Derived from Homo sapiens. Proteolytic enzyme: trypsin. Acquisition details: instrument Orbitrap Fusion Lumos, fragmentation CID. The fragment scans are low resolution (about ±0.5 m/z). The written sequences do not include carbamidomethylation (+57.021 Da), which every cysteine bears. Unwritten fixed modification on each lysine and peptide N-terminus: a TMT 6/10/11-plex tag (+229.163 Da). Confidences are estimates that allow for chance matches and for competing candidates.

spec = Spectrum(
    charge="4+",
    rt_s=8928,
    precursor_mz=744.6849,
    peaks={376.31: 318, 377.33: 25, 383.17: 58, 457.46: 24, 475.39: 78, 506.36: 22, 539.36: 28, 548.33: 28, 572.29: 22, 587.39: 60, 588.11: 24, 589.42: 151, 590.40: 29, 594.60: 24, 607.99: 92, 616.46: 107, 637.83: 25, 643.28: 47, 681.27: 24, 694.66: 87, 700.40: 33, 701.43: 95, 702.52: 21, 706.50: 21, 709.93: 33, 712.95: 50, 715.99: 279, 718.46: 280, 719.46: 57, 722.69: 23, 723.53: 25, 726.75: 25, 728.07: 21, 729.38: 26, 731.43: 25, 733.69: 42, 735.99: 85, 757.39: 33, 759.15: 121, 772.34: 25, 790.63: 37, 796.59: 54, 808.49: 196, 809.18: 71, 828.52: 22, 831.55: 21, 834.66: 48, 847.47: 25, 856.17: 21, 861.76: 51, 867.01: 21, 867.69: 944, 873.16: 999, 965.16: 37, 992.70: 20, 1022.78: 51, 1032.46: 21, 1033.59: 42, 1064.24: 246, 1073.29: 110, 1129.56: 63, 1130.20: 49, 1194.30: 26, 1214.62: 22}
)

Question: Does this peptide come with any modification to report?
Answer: No, none.

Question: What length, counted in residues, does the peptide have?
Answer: It has 21 residues.

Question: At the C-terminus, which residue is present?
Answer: K, that is, lysine.

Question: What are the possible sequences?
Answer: TLTGKTITLEVEPSDTIENVK, 99%

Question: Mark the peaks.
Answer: [(376.31, "y1"), (377.33, "y1 13C"), (475.39, "y2"), (589.42, "y3"), (590.40, "y3 13C"), (616.46, "y9(2+)"), (694.66, "b9(2+)"), (700.40, "y4-H2O"), (701.43, "y4-NH3"), (702.52, "y4-NH3 13C"), (718.46, "y4"), (719.46, "y4 13C"), (759.15, "b10(2+)"), (808.49, "b11(2+)"), (831.55, "y5"), (873.16, "b12(2+)"), (965.16, "b14(2+)"), (1022.78, "b15(2+)"), (1064.24, "b16-H2O(2+)"), (1073.29, "b16(2+)"), (1194.30, "b18(2+)")]

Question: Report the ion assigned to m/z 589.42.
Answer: The annotation at m/z 589.42 is y3, which stands for the last 3 residues (NVK), charge 1+.

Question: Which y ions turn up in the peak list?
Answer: y1, y2, y3, y4, y5 and y9.